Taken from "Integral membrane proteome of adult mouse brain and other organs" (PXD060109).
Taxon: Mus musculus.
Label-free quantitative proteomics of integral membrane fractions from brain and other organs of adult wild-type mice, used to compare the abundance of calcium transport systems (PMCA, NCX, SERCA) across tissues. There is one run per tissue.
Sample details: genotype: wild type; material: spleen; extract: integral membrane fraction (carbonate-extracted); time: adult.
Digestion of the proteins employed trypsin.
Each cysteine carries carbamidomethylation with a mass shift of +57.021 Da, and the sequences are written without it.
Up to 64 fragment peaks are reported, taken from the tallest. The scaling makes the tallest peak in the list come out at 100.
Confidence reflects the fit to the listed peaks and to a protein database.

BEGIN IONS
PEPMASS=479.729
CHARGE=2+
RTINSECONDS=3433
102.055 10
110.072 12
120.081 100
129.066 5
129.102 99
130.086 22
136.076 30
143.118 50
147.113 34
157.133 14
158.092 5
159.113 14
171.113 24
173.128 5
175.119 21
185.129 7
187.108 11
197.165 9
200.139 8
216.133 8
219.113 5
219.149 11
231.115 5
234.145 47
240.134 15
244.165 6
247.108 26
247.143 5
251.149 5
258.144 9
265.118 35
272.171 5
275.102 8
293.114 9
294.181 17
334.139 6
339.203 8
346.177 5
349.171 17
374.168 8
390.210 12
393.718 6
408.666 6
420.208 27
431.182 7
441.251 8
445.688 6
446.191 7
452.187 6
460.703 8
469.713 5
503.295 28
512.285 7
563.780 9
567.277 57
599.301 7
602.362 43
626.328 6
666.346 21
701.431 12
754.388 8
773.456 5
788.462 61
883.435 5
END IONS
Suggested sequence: EYVFADSK
Assignment confidence: very strong, 99%
Chemical formula: C44H63N9O15 | Matched intensity: 49% | Backbone bonds with an ion: 6 of 7 | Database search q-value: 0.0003 | Species: Mus musculus | Measured neutral mass: 957.443 Da | Order not shown by the fragments: E1-Y2
Identified fragments: 102.055 is a1 | 120.081 is immonium F | 129.102 is y1-H2O | 130.086 is y1-NH3 | 136.076 is immonium Y | 147.113 is y1 | 216.133 is y2-H2O | 234.145 is y2 | 265.118 is a2 | 275.102 is b2-H2O | 293.114 is b2 | 334.139 is FAD internal | 349.171 is y3 | 374.168 is b3-H2O | 420.208 is y4 | 567.277 is y5 | 666.346 is y6
Likely also present: KIAKDEGANAFFK (3+, m/z 480.26): 294.181 is y2 | 441.251 is y3 | 512.285 is y4 | 626.328 is y5 | 754.388 is y7 | 883.435 is y8